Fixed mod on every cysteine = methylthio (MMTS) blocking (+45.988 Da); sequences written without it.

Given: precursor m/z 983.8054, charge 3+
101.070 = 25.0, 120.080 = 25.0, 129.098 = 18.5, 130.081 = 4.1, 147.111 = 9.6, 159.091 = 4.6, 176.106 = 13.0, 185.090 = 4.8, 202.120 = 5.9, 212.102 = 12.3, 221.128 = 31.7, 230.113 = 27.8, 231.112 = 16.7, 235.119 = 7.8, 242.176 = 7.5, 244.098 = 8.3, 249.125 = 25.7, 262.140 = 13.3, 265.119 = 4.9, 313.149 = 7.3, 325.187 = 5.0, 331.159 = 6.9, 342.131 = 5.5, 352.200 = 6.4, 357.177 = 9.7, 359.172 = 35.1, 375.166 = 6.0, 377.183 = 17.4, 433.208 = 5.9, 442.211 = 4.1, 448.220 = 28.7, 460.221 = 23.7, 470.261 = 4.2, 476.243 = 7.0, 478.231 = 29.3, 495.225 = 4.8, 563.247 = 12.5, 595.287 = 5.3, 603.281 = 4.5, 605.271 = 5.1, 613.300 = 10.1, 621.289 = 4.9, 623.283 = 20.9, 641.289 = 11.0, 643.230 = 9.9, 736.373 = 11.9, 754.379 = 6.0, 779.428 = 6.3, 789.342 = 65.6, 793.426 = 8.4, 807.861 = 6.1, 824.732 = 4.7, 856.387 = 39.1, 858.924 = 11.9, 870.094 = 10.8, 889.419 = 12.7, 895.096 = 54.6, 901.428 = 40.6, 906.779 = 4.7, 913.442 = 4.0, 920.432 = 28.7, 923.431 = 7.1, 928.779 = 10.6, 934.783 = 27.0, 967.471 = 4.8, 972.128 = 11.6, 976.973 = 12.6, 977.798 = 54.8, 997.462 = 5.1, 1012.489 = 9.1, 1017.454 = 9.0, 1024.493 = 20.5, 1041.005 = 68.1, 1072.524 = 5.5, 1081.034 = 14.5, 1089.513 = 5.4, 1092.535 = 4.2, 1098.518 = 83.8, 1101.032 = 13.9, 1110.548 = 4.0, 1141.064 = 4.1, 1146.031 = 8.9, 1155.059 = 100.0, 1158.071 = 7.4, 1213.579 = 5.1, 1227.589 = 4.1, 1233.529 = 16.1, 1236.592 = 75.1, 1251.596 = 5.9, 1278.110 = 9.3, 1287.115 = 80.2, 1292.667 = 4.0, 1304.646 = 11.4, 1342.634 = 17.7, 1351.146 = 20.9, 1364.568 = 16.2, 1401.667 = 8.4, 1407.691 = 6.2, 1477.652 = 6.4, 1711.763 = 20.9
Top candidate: FTQTYLDGALKPHLMSEDIPEDWDK
ID confidence: very high
PTMs: none
Elemental formula: C133H197N31O43S
Bonds covered: 22 of 24
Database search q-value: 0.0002
From protein: protein disulfide-isomerase (HPBE_LOCUS6202, A0A183FHF8)
Measured neutral mass: 2948.394 Da
Labelled peaks: {"imm. Q": 101.07, "imm. F": 120.08, "y_1": 147.11, "imm. W": 159.09, "int TQ-CO": 202.12, "int TQ-H2O": 212.10, "a_2": 221.13, "int TQ": 230.11, "b_2-H2O": 231.11, "int PH": 235.12, "b_2": 249.13, "y_2": 262.14, "int TY": 265.12, "int TQT-H2O": 313.15, "int TQT": 331.16, "int PED": 342.13, "int LDGA": 357.18, "b_3-H2O": 359.17, "b_3": 377.18, "y_3": 448.22, "b_4-H2O": 460.22, "b_4": 478.23, "y_4": 563.25, "a_5": 613.30, "b_5-H2O": 623.28, "b_5": 641.29, "b_6-H2O": 736.37, "b_6": 754.38, "y_6": 789.34, "b_14++": 793.43, "y_13++": 807.86, "y_14++": 856.39, "y_15++": 920.43, "y_24+++": 934.78, "y_16++": 976.97, "p-H2O+++": 977.80, "b_9": 997.46, "y_17++": 1012.49, "y_8": 1017.45, "b_18++": 1024.49, "y_18++": 1041.01, "b_19-NH3++": 1072.52, "b_19++": 1081.03, "y_19-H2O++": 1089.51, "b_10-H2O": 1092.54, "y_19++": 1098.52, "b_10": 1110.55, "y_20++": 1155.06, "y_21-H2O++": 1227.59, "y_10": 1233.53, "y_21++": 1236.59, "b_22++": 1251.60, "y_22-H2O++": 1278.11, "y_22++": 1287.12, "y_23-NH3++": 1342.63, "y_23++": 1351.15, "y_11": 1364.57, "y_24++": 1401.67, "y_12": 1477.65, "y_14": 1711.76}

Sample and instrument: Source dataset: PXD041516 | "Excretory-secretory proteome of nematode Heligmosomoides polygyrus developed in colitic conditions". The biological source of the sample is Heligmosomoides polygyrus bakeri. Sample details: material: excretory-secretory products; time: L4 stage (6 days post infection). The protease here was trypsin. The instrument in this experiment was LTQ Orbitrap Elite.